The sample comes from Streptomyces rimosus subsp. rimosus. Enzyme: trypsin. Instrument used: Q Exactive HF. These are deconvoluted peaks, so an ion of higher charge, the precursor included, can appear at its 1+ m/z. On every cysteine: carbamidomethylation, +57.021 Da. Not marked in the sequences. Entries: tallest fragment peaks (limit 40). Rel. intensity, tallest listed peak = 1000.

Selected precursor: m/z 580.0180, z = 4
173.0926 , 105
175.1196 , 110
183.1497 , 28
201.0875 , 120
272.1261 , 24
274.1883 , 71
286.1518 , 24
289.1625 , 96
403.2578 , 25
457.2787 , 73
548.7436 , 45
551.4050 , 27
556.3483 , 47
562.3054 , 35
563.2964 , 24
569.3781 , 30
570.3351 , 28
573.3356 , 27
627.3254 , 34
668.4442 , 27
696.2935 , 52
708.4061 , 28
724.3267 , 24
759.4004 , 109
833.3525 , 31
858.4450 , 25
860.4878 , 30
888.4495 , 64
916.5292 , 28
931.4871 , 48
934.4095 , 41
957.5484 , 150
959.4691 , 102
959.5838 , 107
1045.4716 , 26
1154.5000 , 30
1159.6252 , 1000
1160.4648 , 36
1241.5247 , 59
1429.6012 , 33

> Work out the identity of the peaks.
y1 (175.12), y2 (289.16), b5 (457.28), b6 (556.35), y5 (696.29), y6 (833.35), y7 (934.41), y9 (1154.50), y10 (1241.52), y12 (1429.60)

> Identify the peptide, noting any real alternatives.
KGGTIVTCASTSGYTHEYDNR, near certain, 99%

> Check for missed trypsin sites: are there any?
missed=1; after K1.

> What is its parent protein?
Crotonyl-CoA reductase (ccr, A0ABY3YVC1), residues 332 to 352.

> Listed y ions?
y1, y2, y5, y6, y7, y9, y10 and y12.

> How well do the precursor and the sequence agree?
From the calculated m/z, 580.0183, an error of -0.5 ppm follows.